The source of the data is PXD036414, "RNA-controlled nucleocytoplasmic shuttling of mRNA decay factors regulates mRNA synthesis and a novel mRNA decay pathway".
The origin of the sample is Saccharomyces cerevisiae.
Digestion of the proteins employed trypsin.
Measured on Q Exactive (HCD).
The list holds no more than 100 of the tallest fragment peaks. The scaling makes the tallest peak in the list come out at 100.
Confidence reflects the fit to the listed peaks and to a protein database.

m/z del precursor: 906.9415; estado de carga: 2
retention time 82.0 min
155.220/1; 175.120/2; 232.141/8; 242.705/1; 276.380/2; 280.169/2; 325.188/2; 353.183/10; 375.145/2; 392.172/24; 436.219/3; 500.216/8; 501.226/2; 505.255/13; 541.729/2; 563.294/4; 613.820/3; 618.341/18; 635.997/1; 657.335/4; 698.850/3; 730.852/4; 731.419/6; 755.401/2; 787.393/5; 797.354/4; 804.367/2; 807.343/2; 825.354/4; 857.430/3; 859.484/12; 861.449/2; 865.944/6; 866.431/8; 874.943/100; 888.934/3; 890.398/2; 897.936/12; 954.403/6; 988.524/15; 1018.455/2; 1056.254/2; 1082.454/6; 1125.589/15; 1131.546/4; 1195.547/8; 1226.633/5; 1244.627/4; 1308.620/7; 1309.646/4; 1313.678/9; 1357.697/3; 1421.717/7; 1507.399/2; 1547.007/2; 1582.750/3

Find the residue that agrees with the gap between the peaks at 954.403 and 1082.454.
The residue matching the gap of 128.051 is glutamine (Q), residue mass 128.059.

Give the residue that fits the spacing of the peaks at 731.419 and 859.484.
The spacing comes out at 128.065. That corresponds to glutamine (Q), residue mass 128.059.

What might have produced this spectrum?
(pyro)-QQLM(ox)STHEQILIC(cam)GR [almost certain, 99%]

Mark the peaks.
874.94 is precursor-CH4SO^2, 392.17 is y3, 618.34 is y5, 988.52 is y8, 1125.59 is y9, 505.26 is y4, 859.48 is y7, 897.94 is precursor-H2O^2, 353.18 is b3, 1313.68 is y11, 500.22 is b4, 1195.55 is b10, 232.14 is y2, 1308.62 is b11, 1421.72 is b12, 954.40 is b8, 731.42 is y6, 1082.45 is b9, 787.39 is y13^2, 1226.63 is y10, 563.29 is y9^2, 1131.55 is b10-CH4SO, 825.35 is b7, 657.34 is y11^2, 1244.63 is b11-CH4SO, 730.85 is y12^2, 613.82 is y10^2, 698.85 is y12-CH4SO^2, 436.22 is b4-CH4SO, 375.15 is y3-NH3, 890.40 is b8-CH4SO, 1018.46 is b9-CH4SO, 175.12 is y1, 807.34 is b7-H2O, 325.19 is a3, 755.40 is y13-CH4SO^2, 541.73 is b9^2

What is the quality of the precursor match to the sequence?
Against the calculated m/z of 906.9402, the error is +1.4 ppm.